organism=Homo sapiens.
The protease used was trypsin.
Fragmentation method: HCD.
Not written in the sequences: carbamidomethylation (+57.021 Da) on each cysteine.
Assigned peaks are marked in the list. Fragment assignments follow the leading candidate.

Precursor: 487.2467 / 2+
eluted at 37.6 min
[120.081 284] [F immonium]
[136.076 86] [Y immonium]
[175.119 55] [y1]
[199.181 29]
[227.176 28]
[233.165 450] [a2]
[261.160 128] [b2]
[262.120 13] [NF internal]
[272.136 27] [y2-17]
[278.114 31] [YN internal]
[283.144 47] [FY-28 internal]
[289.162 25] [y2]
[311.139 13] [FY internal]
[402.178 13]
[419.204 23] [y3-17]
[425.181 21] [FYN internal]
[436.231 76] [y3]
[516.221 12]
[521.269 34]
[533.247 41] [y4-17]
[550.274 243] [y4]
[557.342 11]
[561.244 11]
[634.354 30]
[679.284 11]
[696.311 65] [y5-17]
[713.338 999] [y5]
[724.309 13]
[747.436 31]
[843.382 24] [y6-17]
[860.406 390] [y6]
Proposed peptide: IFYNFNR
Probability: 99%
Close rivals: none found
PTMs: none
Elemental formula: C47H64N12O11
Calculated monoisotopic mass: 972.4818 Da
Error: -3.0 ppm
Cleavages seen: 6 of 6
Source protein: Lysophosphatidic acid receptor 4 (LPAR4, Q99677)
Protein positions: 96-102
Taxon: Homo sapiens